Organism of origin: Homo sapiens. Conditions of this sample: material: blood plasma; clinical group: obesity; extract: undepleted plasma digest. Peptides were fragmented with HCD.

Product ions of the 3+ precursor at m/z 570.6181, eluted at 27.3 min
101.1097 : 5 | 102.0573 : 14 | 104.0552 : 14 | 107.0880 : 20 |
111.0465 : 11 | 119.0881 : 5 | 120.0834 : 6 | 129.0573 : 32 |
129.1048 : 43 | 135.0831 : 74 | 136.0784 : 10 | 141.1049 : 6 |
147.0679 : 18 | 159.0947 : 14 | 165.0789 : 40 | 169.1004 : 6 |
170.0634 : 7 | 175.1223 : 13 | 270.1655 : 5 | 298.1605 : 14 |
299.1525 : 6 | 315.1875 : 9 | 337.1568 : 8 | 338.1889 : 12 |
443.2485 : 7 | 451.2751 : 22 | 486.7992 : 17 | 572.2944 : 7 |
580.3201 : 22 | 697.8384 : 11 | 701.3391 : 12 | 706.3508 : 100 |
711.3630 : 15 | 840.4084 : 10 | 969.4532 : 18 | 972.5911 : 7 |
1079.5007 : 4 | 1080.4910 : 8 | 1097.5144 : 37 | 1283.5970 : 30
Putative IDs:
1) (ac)-QKKWQEEMELYR (99%)
Calculated monoisotopic mass: 1708.8243 Da
Peak labels:
175.1223,y1
338.1889,y2
451.2751,y3
580.3201,y4
711.3630,y5
840.4084,y6
969.4532,y7
1097.5144,y8
1283.5970,y9
706.3508,y10++
1079.5007,y8-H2O
1080.4910,y8-NH3
697.8384,y10-NH3++
315.1875,internal KW
443.2485,internal KWQ
572.2944,internal KWQE
101.1097,imm(K)
102.0573,imm(E)
104.0552,imm(M)
136.0784,imm(Y)
159.0947,imm(W)